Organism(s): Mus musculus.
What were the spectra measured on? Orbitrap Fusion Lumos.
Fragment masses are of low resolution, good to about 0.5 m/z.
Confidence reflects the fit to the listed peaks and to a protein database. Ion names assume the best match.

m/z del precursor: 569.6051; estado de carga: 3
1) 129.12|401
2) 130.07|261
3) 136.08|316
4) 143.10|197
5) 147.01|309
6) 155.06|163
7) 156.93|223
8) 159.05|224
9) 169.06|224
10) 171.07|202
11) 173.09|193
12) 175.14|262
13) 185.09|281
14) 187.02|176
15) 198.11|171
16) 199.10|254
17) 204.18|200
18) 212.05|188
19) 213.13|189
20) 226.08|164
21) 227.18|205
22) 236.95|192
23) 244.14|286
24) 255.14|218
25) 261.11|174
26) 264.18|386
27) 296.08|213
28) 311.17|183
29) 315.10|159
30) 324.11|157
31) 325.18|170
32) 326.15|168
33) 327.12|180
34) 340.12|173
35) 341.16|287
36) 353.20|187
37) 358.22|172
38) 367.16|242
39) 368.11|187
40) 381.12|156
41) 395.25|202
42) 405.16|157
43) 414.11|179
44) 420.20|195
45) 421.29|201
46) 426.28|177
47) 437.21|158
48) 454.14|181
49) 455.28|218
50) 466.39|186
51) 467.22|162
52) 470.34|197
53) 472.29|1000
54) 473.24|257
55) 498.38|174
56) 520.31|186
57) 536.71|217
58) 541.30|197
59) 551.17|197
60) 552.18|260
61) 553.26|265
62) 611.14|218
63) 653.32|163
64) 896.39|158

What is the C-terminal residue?
K (lysine).

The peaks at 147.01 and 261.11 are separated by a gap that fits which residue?
It works out to 114.10, which fits asparagine (N) (residue mass 114.04).

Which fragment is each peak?
y1 +K at 147.01; y2 +N at 261.11; y4 +PN at 472.29; y10++ at 536.71; b2 +LI at 227.18; y1-H2O at 129.12; y2-NH3 at 244.14; y3-NH3 at 358.22; b4-H3PO4 at 367.16; b5-H3PO4 at 466.39; b9-H3PO4 at 896.39; a2 at 199.10; y4 M+1 at 473.24

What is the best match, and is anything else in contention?
LIAS(ph)VADDEAAVPNNK, probability 0.99

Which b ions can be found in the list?
b2.